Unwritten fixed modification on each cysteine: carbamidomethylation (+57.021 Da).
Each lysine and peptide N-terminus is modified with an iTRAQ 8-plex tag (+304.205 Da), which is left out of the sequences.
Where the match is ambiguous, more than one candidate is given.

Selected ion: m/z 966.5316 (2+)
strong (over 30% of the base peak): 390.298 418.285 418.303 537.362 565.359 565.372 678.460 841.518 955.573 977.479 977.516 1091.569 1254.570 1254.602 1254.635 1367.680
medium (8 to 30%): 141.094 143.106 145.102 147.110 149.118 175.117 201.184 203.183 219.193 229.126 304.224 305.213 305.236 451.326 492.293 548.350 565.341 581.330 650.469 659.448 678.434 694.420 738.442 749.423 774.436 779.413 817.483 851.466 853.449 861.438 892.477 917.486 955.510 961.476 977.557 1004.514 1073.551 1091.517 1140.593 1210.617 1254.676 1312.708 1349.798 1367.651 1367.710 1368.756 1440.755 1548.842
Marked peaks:
418.303	b1
1254.602	y11
977.516	y9
565.372	b2
678.460	b3
1091.569	y10
841.518	b4
537.362	a2
955.573	b5
390.298	a1
305.213	tag ion
175.117	y1
492.293	y4
1367.710	y12
1440.755	b10
650.469	a3
779.413	y7
1073.551	y10-H2O
Best candidate: LFIYNPTTGEFLGR
Est. probability: 99%
Could also be: none in contention
Modified residues: only the fixed ones
Matched intensity: 38%
Bond coverage: 8 of 13
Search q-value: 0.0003
From protein: Sodium/potassium-transporting ATPase subunit beta-3 (FGF2, A0ABI7XL41)
Protein positions: 169-182
Species: Felis catus
Measured neutral mass: 1931.049 Da

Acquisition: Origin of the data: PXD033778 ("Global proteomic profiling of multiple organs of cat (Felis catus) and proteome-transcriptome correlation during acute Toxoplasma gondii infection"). The specimen is from Felis catus. The sample: time: 7 days post-infection. Enzyme: trypsin. Source instrument: TripleTOF 5600.